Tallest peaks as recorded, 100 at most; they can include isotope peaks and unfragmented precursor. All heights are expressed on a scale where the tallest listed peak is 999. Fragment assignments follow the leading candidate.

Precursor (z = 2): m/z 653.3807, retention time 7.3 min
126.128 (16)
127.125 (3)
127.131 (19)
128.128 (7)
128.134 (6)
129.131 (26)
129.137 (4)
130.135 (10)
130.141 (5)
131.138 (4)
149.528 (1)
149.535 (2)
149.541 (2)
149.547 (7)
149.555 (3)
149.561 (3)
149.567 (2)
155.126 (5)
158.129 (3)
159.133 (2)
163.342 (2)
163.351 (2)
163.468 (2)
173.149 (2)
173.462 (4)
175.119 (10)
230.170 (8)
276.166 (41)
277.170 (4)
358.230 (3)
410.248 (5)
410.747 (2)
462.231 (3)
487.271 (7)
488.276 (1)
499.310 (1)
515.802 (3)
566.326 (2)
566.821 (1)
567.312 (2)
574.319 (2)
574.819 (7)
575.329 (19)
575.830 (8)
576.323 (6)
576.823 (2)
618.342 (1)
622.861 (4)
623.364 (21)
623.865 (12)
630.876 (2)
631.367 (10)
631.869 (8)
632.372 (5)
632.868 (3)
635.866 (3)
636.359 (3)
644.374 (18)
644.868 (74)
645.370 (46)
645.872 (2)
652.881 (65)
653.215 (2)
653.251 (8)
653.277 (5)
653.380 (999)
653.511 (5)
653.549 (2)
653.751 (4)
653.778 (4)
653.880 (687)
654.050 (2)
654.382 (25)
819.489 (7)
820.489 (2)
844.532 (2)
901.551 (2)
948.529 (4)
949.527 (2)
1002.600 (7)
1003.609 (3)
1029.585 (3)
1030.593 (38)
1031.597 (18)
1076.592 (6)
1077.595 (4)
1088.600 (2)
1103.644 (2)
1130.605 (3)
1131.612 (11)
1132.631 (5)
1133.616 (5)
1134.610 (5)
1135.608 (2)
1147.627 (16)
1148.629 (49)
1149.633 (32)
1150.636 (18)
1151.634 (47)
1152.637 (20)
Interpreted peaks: 175.119 (y1); 276.166 (y2); 462.231 (y4); 819.489 (y5); 410.248 (y5++); 948.529 (y6); 358.230 (b1); 487.271 (b2); 844.532 (b3); 901.551 (b4); 1030.593 (b5); 515.802 (b5++); 566.326 (b6++); 1002.600 (a5); 644.374 (parent-H2O++); 644.868 (parent-NH3++); 653.380 (parent++); 230.170 (whole tag); 126.128 (reporter ion); 127.125 (reporter ion); 127.131 (reporter ion); 128.128 (reporter ion); 128.134 (reporter ion); 129.131 (reporter ion); 129.137 (reporter ion); 130.135 (reporter ion); 130.141 (reporter ion); 131.138 (reporter ion); 277.170 (y2 iso1); 410.747 (y5++ iso1); 488.276 (b2 iso1); 645.370 (parent-NH3++ iso1); 645.872 (parent-NH3++ iso2); 820.489 (y5 iso1); 949.527 (y6 iso1); 1003.609 (a5 iso1); 1031.597 (b5 iso1)
Plausible peptides:
#1 [+229.1629]-QEK[+229.1629]GETR (prob. 98%)
Intensity explained: 54%
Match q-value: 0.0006
Protein match: L-lactate dehydrogenase A-like 6B (LDHAL6B, Q9BYZ2)
Position in protein: 149-155
Species: Homo sapiens
Neutral mass: 1304.747 Da

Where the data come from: Source organism: Homo sapiens. The peptides come from proteins digested with trypsin. How were the spectra acquired? On Orbitrap Fusion, using HCD.